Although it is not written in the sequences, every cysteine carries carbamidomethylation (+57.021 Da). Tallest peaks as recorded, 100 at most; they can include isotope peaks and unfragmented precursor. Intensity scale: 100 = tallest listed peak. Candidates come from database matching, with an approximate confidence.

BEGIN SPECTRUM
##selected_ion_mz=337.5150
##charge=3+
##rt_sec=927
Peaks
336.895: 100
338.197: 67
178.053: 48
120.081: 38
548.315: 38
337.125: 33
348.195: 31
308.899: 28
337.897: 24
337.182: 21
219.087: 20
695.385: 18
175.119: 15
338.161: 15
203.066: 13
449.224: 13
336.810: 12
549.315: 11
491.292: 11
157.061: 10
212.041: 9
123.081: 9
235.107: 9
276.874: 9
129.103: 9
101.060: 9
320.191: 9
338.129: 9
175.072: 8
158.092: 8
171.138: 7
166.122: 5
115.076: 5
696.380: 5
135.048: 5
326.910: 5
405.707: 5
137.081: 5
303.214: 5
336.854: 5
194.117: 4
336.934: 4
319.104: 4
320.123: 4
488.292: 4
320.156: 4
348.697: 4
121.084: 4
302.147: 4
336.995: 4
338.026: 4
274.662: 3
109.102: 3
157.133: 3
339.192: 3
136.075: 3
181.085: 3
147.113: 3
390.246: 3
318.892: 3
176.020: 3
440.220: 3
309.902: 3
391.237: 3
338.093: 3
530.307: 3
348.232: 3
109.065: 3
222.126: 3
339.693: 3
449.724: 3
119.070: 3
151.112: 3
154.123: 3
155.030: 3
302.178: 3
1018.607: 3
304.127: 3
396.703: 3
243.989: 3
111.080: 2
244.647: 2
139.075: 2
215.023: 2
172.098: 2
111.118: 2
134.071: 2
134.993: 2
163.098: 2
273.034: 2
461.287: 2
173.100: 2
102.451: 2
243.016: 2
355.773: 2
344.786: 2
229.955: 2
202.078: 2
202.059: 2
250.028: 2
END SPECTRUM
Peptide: ISDFGTSKR, probability 0.99
Modified residues: none
Elemental formula: C43H71N13O15
Precursor mass error: +3.9 ppm
Share of listed intensity explained: 26%
Observed mass: 1009.523 Da
Matched peaks: 120.081 -> immonium F, 121.084 -> immonium F isotope, 158.092 -> y1-NH3, 175.119 -> y1, 274.662 -> y5++, 303.214 -> y2, 320.123 -> DFG internal, 339.192 -> y6-H2O++, 339.693 -> y6-H2O++ isotope, 348.195 -> y6++, 348.697 -> y6++ isotope, 390.246 -> y3, 396.703 -> y7-H2O++, 405.707 -> y7++, 440.220 -> y8-H2O++, 449.224 -> y8++, 449.724 -> y8++ isotope, 491.292 -> y4, 530.307 -> y5-H2O, 548.315 -> y5, 549.315 -> y5 isotope, 695.385 -> y6

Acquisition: Species sampled: Homo sapiens. Recorded for this sample: tag: TAP. The digestion used trypsin. These are HCD spectra.